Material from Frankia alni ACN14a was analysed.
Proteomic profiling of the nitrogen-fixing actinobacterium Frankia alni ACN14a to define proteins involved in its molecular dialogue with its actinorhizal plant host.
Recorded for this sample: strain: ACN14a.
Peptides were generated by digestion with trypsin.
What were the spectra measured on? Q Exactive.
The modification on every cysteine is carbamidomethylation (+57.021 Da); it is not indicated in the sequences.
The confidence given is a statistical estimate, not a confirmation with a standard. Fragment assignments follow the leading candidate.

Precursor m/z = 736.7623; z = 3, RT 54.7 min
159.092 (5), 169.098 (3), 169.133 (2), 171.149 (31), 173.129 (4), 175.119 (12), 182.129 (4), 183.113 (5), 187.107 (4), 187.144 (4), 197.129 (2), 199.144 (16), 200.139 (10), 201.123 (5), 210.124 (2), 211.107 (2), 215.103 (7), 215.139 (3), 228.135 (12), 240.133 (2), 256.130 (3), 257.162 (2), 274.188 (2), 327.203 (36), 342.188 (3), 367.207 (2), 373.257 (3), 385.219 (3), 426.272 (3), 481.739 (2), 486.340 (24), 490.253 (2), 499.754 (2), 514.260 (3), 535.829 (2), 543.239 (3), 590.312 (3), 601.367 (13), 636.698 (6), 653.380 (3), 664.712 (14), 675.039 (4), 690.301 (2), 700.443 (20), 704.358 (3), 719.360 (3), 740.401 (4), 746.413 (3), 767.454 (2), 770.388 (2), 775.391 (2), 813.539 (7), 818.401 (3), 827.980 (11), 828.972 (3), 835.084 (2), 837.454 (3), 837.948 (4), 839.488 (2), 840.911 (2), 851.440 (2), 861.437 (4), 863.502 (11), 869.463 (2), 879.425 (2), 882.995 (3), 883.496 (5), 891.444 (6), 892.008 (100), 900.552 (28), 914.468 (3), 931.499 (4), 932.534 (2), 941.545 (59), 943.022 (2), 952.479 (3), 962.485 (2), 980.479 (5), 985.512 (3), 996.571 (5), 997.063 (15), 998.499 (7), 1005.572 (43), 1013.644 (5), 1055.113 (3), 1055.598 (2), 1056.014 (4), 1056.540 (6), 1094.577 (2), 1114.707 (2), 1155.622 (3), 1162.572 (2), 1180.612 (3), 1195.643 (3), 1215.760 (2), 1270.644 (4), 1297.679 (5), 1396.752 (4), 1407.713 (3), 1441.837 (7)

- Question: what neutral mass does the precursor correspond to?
  2207.265 Da, i.e. (m/z − 1.00728) × 3.

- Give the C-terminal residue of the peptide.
  R = arginine.

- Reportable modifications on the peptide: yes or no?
  No, nothing to report.

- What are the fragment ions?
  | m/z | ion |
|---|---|
| 892.008 | y17²⁺ |
| 941.545 | y18²⁺ |
| 1005.572 | y19²⁺ |
| 327.203 | b3 |
| 171.149 | a2 |
| 900.552 | y8 |
| 486.340 | y4 |
| 700.443 | y6 |
| 199.144 | b2 |
| 997.063 | y19-NH3²⁺ |
| 601.367 | y5 |
| 228.135 | int(VQ) |
| 175.119 | y1 |
| 863.502 | y16²⁺ |
| 827.980 | y15²⁺ |
| 200.139 | int(VQ-CO) |
| 1441.837 | y13 |
| 215.103 | int(VD) |
| 883.496 | y17-NH3²⁺ |
| 183.113 | int(IS-H2O) |
| 996.571 | y19-H2O²⁺ |
| 201.123 | int(IS) |
| 1013.644 | y9 |
| 173.129 | int(IS-CO) |
| 187.107 | int(VD-CO) |
| 187.144 | int(TI-CO) |
| 746.413 | b15-NH3²⁺ |
| 1195.643 | b12 |
| 215.139 | int(TI) |
| 426.272 | b4 |
| 373.257 | y3 |
| 342.188 | int(GAGR) |
| 1055.113 | y20²⁺ |
| 882.995 | y17-H2O²⁺ |
| 767.454 | b8 |
| 197.129 | int(TI-H2O) |
| 274.188 | y2 |
| 932.534 | y18-H2O²⁺ |
| 257.162 | y2-NH3 |

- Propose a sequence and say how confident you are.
  VVQVGAGRPETTISIVDLVVR [near certain, 99%]